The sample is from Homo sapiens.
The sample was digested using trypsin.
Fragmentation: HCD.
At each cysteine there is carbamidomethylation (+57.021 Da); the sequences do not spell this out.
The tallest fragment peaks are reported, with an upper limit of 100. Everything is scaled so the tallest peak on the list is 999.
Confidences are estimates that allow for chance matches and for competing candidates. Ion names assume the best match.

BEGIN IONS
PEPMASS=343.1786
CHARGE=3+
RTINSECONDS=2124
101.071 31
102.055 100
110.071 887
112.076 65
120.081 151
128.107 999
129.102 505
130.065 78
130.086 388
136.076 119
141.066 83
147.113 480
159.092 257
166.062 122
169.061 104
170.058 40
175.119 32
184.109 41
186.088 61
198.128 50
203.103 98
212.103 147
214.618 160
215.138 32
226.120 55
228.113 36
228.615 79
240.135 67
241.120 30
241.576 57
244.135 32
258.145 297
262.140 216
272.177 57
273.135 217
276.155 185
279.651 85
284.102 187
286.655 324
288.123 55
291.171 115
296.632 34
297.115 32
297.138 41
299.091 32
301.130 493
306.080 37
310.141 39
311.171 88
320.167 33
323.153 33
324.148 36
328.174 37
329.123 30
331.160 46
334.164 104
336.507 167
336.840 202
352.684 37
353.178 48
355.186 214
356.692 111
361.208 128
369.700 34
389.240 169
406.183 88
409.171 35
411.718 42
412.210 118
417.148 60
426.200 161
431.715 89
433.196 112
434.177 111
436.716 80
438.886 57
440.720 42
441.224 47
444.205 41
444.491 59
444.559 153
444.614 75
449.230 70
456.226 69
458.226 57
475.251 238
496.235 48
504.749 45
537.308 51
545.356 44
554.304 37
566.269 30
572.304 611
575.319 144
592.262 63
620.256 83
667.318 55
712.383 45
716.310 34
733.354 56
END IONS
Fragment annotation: [(147.11, "y1+"), (262.14, "y2+"), (361.21, "y3+"), (475.25, "y4+"), (572.30, "y5+"), (286.66, "y5++"), (355.19, "y6++"), (436.72, "y7++"), (456.23, "b3+"), (228.62, "b3++"), (667.32, "b5+"), (334.16, "b5++"), (129.10, "y1-H2O+"), (130.09, "y1-NH3+"), (458.23, "y4-NH3+"), (128.11, "a1+"), (291.17, "a2+"), (184.11, "int(PN-CO)"), (212.10, "int(PN)"), (273.14, "int(YH-CO)"), (301.13, "int(YH)"), (311.17, "int(PNV)"), (426.20, "int(PNVD)"), (110.07, "imm. H"), (136.08, "imm. Y")]
Top hit: [Acetyl]-IYHPNVDK
Probability: 99%
Modified residues: acetylation on the N-terminus
Molecular formula: C47H70N12O14
Monoisotopic mass: 1026.5134 Da
Precursor error: +0.5 ppm
Share of listed intensity explained: 55%
Bonds covered: 7 of 7
Precursor neutral mass: 1026.514 Da